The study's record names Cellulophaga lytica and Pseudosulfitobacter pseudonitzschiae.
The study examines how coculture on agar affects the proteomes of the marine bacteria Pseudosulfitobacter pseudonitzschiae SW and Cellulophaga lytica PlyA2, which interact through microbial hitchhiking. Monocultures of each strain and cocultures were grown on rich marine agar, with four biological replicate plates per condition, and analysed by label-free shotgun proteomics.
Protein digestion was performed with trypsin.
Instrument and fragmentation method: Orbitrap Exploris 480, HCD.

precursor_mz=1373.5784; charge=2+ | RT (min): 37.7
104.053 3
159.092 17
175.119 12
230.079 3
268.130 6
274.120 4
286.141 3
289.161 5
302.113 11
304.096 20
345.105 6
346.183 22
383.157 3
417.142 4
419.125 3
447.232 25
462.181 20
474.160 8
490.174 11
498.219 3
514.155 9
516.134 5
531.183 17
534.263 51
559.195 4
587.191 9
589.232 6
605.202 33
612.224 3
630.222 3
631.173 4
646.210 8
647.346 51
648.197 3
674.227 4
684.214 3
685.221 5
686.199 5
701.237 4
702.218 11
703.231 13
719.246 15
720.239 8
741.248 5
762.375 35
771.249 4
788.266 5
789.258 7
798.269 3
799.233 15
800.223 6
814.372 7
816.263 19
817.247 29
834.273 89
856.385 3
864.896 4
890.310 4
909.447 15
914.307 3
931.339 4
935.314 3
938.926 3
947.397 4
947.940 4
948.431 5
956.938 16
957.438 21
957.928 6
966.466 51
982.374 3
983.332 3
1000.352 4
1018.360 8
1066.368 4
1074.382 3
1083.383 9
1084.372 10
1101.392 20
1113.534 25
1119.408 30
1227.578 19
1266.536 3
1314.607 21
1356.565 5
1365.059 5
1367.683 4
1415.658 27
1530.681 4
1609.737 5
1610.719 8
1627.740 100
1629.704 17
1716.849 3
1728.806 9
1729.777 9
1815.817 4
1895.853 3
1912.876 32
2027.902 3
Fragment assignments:
104.053: imm. M
159.092: imm. W
175.119: y(1)
230.079: internal DN
268.130: internal PST-H2O
274.120: internal DW-CO
286.141: internal PST
289.161: y(2)
302.113: internal DW
304.096: b(3)
345.105: internal DND
346.183: y(3)
417.142: internal DWD
447.232: y(4)
462.181: a(4)
474.160: internal GDWD
490.174: b(4)
498.219: internal PSTPD
531.183: internal DWDN
534.263: y(5)
587.191: b(5)-H2O
605.202: b(5)
647.346: y(6)
701.237: b(6)-H2O
702.218: b(6)-NH3
719.246: b(6)
762.375: y(7)
814.372: y(15)^2
816.263: b(7)-H2O
817.247: b(7)-NH3
834.273: b(7)
856.385: y(16)-NH3^2
864.896: y(16)^2
909.447: y(8)
914.307: b(8)-NH3
947.940: y(18)-H2O^2
948.431: y(18)-NH3^2
956.938: y(18)^2
957.438: y(18)^2 iso1
966.466: y(9)
1000.352: b(9)-H2O
1018.360: b(9)
1101.392: b(10)-H2O
1113.534: y(10)
1119.408: b(10)
1227.578: y(11)
1314.607: y(12)
1365.059: prec-NH3^2
1415.658: y(13)
1530.681: y(14)
1609.737: y(15)-H2O
1610.719: y(15)-NH3
1627.740: y(15)
1815.817: y(17)
1895.853: y(18)-NH3
1912.876: y(18)
2027.902: y(19)
Best match: MGDWDNDPSTPDTSNFGFDLSTGNR [very high]
Formula: C115H164N32O45S
Error: +6.3 ppm
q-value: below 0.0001
Neutral mass: 2745.142 Da
Stretches of unproven order: M1-D3